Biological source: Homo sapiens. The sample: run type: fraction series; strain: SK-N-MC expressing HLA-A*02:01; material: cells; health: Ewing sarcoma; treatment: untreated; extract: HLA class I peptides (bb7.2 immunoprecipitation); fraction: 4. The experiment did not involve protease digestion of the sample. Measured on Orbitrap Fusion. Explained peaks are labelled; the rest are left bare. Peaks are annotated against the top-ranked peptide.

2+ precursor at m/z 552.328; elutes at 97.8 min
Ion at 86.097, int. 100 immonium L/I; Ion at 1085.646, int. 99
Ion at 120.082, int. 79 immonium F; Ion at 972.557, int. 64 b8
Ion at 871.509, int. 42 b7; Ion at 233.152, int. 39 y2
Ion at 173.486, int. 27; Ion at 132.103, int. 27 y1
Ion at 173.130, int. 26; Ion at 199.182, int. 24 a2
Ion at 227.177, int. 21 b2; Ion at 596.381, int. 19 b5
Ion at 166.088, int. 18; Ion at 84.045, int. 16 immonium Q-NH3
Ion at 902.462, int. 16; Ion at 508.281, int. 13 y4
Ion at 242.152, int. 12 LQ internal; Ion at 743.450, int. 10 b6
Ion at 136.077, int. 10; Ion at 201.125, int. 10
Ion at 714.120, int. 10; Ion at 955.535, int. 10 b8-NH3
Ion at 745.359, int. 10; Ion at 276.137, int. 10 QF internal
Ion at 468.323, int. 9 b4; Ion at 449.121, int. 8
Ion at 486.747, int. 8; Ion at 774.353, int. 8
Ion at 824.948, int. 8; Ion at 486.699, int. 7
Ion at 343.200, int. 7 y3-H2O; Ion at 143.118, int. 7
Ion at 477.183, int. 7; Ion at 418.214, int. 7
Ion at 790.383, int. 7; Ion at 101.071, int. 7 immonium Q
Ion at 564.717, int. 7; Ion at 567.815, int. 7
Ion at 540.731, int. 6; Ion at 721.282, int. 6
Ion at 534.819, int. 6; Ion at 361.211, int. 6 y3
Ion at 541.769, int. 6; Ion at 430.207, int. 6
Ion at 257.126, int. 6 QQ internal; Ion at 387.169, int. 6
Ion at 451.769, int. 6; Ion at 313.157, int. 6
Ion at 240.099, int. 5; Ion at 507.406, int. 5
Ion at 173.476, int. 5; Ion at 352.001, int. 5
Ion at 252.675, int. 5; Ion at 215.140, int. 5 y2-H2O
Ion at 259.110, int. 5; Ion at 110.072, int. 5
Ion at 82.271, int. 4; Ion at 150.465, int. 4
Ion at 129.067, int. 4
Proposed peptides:
1) LLLQQFQTL 99%
PTMs: none | Calculated mass: 1102.6386 Da | Cleavages seen: 6 of 8 | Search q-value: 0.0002 | Neutral mass: 1102.641 Da